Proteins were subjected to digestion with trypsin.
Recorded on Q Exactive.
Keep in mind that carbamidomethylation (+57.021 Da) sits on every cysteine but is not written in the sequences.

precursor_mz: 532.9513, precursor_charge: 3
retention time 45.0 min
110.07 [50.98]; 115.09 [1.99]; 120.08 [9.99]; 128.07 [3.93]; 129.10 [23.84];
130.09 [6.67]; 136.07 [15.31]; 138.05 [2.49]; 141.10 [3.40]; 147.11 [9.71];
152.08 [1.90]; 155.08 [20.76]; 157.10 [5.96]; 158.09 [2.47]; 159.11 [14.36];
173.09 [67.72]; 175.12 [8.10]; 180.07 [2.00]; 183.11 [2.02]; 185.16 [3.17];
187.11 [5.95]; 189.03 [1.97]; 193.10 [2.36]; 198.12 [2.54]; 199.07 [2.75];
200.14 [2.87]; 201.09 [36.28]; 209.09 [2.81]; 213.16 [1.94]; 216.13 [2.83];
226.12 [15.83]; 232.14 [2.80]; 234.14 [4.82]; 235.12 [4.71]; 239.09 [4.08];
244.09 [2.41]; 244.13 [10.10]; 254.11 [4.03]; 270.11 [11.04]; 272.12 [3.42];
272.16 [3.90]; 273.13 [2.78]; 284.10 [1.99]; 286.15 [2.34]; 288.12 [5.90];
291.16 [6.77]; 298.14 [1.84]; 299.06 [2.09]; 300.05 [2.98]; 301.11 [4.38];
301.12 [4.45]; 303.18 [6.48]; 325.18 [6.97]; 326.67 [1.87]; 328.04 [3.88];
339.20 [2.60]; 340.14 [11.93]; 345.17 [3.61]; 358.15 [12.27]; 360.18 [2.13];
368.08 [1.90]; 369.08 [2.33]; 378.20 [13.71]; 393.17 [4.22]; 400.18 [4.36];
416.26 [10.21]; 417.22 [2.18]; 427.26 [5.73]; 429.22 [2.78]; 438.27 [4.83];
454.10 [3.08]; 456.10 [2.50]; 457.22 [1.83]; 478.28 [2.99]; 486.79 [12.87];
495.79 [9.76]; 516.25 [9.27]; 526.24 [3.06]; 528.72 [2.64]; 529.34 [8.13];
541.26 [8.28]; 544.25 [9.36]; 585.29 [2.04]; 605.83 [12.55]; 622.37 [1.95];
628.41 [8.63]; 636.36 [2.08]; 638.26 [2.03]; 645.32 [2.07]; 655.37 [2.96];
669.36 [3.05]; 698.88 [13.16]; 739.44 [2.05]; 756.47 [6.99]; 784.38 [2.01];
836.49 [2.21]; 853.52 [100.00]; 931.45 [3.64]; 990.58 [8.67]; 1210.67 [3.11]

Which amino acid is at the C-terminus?
R (arginine).

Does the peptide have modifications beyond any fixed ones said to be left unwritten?
Negative.

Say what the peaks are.
175.12  y_1
232.14  y_2
303.18  y_3
416.26  y_4
529.34  y_5
628.41  y_6
756.47  y_7
853.52  y_8
427.26  y_8(2+)
990.58  y_9
495.79  y_9(2+)
1210.67  y_11
605.83  y_11(2+)
655.37  y_12(2+)
698.88  y_13(2+)
201.09  b_2
288.12  b_3
158.09  y_1-NH3
286.15  y_3-NH3
739.44  y_7-NH3
836.49  y_8-NH3
270.11  b_3-H2O
526.24  b_10-NH3(2+)
173.09  a_2
129.10  internal VG-CO
157.10  internal VG
159.11  internal SV-CO
185.16  internal VI-CO
187.11  internal SV
198.12  internal PQ-CO
213.16  internal VI
226.12  internal PQ
235.12  internal HP
244.13  internal SVG
325.18  internal PQV
358.15  internal GYH
438.27  internal PQVI
457.22  internal VGYH
110.07  imm. H
136.07  imm. Y

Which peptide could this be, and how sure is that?
AESVGYHPQVILAGR
Probability: 0.99
Other contenders: none in contention